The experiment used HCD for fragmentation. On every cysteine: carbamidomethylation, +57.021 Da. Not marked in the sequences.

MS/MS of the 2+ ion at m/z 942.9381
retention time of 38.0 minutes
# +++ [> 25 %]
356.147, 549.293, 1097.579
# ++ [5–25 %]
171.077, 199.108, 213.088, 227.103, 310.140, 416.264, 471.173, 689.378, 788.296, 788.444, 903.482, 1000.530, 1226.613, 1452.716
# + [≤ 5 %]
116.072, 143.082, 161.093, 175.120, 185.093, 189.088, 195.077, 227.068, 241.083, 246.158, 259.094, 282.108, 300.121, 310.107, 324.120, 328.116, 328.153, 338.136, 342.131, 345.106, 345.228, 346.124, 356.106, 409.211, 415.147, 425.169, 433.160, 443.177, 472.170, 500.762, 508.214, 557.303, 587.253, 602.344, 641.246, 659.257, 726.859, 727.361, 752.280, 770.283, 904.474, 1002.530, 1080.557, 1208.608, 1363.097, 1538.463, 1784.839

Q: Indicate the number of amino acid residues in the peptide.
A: Length: 17 residues.

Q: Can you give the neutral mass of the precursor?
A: 1883.862 Da; that is (m/z − 1.00728) times 2.

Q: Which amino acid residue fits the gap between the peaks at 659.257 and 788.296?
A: The separation is 129.039, consistent with glutamate (E) at residue mass 129.043.

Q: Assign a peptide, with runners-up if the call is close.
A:
#1 STEDPEEPPDVSWAVAR (0.99)

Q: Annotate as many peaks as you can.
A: a2 at 161.093 | b2-18 at 171.077 | y1 at 175.120 | int DP-28 at 185.093 | b2 at 189.088 | int PE-28 at 199.108 | int DP at 213.088 | int PE at 227.103 | int EE-18 at 241.083 | y2 at 246.158 | int EE at 259.094 | b3-18 at 300.121 | int PPD at 310.140 | int EDP-18 at 324.120 | int TED-18 at 328.116 | int PEE-18 at 338.136 | int EDP at 342.131 | y3 at 345.228 | int TED at 346.124 | int PEE at 356.147 | int PPDV at 409.211 | b4-18 at 415.147 | y4 at 416.264 | b4 at 433.160 | int TEDP at 443.177 | int EDPE at 471.173 | y9^2 at 500.762 | y10^2 at 549.293 | y5 at 602.344 | b6-18 at 641.246 | b6 at 659.257 | y6 at 689.378 | y13^2 at 726.859 | y13^2 iso1 at 727.361 | b7-18 at 770.283 | b7 at 788.296 | y7 at 788.444 | y8 at 903.482 | y9 at 1000.530 | y10-17 at 1080.557 | y10 at 1097.579 | y11-18 at 1208.608 | y11 at 1226.613 | y13 at 1452.716

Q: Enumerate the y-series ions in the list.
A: y1, y2, y3, y4, y5, y6, y7, y8, y9, y10, y11 and y13.

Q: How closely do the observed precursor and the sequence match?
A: The theoretical m/z is 942.9341, which gives an error of +4.2 ppm.

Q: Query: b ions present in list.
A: b2, b4, b6 and b7.